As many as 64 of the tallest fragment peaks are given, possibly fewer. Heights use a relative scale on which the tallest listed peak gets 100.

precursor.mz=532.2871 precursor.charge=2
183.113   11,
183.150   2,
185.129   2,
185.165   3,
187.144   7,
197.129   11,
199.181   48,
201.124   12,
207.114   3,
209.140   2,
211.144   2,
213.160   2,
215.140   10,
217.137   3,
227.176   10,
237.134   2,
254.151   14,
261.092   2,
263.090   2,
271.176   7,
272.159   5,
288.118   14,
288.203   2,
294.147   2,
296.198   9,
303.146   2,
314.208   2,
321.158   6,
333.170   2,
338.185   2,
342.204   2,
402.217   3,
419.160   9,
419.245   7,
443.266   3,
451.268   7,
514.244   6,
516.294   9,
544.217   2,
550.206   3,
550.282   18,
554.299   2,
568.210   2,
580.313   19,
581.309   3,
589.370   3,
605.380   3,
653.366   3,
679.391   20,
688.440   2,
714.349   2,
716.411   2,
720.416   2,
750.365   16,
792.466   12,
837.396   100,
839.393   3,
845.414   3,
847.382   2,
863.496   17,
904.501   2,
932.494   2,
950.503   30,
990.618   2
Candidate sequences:
1. ILSAEMMLR (prob. 0.99)
Modifications: none; Elemental formula: C45H82N12O13S2; Precursor mass error: +2.9 ppm; Peptide ends: one end was not made by the enzyme; Residues the ladder does not order: A4-E5, L8-R9
Fragment annotation:
183.113  internal LS-H2O
199.181  a2
201.124  internal LS
227.176  b2
254.151  internal LSA-H2O
261.092  internal EM
263.090  internal MM
271.176  y2-NH3
272.159  internal LSA
288.118  internal SAE
288.203  y2
296.198  b3-H2O
314.208  b3
402.217  y3-NH3
419.160  internal SAEM
419.245  y3
550.282  y4
750.365  y6
837.396  y7

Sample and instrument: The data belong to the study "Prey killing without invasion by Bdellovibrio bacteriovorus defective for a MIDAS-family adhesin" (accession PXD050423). Sample conditions: organism: Escherichia coli prey with Bdellovibrio bacteriovorus predator; strain: B. bacteriovorus HD100 Δbd0875 on E. coli S17-1; material: empty bdelloplasts enriched by Percoll gradient; genotype: predator deletion of bd0875 (MIDAS adhesin). For digestion, trypsin was used. Peptides were fragmented with HCD and the spectra were recorded on Q Exactive.